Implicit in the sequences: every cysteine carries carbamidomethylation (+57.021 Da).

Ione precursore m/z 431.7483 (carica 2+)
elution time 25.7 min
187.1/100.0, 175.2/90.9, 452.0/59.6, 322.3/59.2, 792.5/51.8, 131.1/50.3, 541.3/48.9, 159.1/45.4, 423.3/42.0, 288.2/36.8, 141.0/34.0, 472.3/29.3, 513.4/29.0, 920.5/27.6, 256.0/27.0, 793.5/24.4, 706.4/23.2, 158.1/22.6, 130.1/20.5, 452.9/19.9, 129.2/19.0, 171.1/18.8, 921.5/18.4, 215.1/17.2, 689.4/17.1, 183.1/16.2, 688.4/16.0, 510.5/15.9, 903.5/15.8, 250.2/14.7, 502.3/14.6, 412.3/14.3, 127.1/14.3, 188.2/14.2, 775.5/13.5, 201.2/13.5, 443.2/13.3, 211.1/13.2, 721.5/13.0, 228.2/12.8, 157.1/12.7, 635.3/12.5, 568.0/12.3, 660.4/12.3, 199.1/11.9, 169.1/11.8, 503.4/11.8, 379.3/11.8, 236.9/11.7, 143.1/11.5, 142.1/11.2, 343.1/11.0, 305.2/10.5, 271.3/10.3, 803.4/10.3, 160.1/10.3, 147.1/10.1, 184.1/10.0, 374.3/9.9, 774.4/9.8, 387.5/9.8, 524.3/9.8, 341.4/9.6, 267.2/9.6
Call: RALAEFR
Estimated probability: 99%
Calculated mass: 861.4821 Da
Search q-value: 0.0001
What each peak is: 129.2 a1, 157.1 y1-H2O, 158.1 y1-NH3, 175.2 y1, 211.1 b2-NH3, 228.2 b2, 305.2 y2-NH3, 322.3 y2, 341.4 b3, 412.3 b4, 524.3 b5-NH3, 541.3 b5, 635.3 y5, 688.4 b6, 689.4 y6-NH3, 706.4 y6

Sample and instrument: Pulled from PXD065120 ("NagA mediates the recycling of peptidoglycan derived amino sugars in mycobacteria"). Origin (species): Mycolicibacterium smegmatis. Sample details: material: whole cells; medium: Middlebrook 7H9; time: mid-exponential phase (OD600 0.8); genotype: wild type. Protease used: trypsin. The peptides were measured on Orbitrap Fusion. The fragment scans are low resolution (about ±0.5 m/z).